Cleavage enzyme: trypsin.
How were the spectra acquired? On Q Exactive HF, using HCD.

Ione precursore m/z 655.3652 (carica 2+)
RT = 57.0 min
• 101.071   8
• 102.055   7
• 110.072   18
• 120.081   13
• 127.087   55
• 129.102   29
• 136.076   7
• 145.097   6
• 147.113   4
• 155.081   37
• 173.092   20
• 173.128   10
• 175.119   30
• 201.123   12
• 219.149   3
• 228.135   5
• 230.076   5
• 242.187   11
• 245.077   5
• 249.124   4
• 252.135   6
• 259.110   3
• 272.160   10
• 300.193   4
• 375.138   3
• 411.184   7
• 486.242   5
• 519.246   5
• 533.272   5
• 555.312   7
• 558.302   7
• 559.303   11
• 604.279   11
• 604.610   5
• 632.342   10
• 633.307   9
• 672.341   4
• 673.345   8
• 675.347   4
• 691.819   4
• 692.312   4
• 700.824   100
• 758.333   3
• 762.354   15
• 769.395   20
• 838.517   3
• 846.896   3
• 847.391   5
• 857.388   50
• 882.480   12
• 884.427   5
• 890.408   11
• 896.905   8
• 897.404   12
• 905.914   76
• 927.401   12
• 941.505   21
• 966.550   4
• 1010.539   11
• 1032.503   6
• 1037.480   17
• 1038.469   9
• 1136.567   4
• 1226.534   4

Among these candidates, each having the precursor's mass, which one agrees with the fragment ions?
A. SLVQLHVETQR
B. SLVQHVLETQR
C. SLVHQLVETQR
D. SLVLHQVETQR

Answer: A
Matched b and y ions per candidate: 9 for A, 7 for B, 7 for C and 7 for D.

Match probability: 99%
Peaks accounted for:
175.119,y1
769.395,y6
110.072,imm. H
882.480,y7
201.123,b2
559.303,b10-H2O++
1010.539,y8
173.128,a2
632.342,y5
101.071,imm. Q
555.312,y9++
102.055,imm. E
533.272,y4
300.193,b3